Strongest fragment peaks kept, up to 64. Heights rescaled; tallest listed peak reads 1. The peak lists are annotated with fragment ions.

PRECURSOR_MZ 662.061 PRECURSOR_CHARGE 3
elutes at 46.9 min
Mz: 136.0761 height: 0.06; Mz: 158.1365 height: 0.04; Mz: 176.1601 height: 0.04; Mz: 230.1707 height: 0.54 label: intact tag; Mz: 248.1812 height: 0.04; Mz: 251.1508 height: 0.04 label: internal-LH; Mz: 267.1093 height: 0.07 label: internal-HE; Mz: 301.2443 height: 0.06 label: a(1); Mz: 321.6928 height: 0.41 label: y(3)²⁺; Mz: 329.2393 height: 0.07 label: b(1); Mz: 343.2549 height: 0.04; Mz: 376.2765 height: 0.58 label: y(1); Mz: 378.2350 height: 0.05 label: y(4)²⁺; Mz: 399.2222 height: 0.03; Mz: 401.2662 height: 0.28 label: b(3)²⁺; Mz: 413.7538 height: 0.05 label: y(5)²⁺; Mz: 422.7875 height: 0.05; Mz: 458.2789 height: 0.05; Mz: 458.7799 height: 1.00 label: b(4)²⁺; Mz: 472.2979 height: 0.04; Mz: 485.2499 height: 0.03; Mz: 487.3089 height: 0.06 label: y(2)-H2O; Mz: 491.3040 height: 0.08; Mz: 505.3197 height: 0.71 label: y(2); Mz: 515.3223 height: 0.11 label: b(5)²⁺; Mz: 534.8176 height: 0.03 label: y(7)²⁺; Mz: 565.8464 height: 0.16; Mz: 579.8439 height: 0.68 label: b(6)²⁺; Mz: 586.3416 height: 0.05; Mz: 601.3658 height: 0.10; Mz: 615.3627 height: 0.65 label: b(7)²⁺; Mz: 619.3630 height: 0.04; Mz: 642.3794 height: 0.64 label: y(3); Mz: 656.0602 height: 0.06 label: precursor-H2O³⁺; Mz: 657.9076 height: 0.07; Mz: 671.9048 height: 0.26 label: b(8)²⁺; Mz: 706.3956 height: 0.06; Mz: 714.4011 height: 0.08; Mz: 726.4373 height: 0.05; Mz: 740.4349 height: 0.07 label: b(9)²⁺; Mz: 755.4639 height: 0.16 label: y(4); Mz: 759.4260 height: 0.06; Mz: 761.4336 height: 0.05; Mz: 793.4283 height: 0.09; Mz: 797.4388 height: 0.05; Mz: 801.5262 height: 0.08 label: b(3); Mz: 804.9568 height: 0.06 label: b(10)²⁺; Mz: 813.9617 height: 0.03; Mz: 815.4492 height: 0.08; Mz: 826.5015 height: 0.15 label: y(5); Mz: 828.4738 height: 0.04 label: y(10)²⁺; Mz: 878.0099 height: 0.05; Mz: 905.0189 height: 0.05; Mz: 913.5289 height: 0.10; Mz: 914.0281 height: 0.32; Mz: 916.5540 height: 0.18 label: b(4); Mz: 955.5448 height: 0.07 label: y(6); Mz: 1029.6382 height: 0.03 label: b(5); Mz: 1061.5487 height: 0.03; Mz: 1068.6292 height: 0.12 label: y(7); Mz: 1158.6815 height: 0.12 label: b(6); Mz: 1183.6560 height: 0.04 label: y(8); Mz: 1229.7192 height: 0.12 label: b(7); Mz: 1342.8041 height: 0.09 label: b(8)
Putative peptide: [TMT6plex]-VK[TMT6plex]DDIEALHEK[TMT6plex]
Probability correct: 0.99
Lower-ranked matches: none
Calculated mass: 1983.1609 Da; Explained intensity: 79%; Bonds covered: 9 of 10; From protein: Dynein heavy chain, cytoplasmic (Dhc64C, P37276); Stretches of unproven order: K2-D3

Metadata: The sample derives from Drosophila melanogaster. Conditions of this sample: run type: fraction series; strain: w1118; material: thorax (skeletal muscle), male; mixed conditions: age 1 week and 8 weeks; fraction: 14. Digestion was done with trypsin. Fragmentation: HCD; instrument: Orbitrap Fusion.